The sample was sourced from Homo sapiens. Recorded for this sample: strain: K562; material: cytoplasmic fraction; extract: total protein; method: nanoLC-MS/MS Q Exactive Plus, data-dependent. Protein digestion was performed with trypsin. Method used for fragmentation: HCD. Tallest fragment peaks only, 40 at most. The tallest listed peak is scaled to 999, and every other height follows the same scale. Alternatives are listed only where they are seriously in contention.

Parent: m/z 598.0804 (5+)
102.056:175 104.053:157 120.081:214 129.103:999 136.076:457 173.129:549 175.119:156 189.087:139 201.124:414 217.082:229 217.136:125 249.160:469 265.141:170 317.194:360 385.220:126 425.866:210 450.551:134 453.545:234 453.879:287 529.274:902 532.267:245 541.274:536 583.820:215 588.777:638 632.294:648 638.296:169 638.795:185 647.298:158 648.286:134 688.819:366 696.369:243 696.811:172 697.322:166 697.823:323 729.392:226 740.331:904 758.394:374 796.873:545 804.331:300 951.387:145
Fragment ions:
  175.119 y1+
  317.194 y3+
  529.274 y5+
  265.141 y5++
  804.331 y7+
  588.777 y10++
  632.294 y11++
  696.811 y12++
  740.331 y13++
  796.873 y14++
  647.298 b12++
  697.823 b13++
  638.296 b12-H2O++
  688.819 b13-H2O++
  173.129 int(IS-CO)
  189.087 int(TN(deam)-CO)
  201.124 int(IS)
  217.082 int(TN(deam))
  648.286 int(PFKC(cam)D)
  102.056 imm(E)
  104.053 imm(M)
  120.081 imm(F)
  638.795 b12-H2O++ iso1
Potential peptides:
1) KTN(deam)GKGISC(cam)MNTTLSESPFKC(cam)DPDAAR [0.75]
2) KTNGKGISC(cam)MN(deam)TTLSESPFKC(cam)DPDAAR [0.15]
Protein match: Inorganic pyrophosphatase (PPA1, Q15181)
Position in protein: 234-260
Observed mass: 2985.366 Da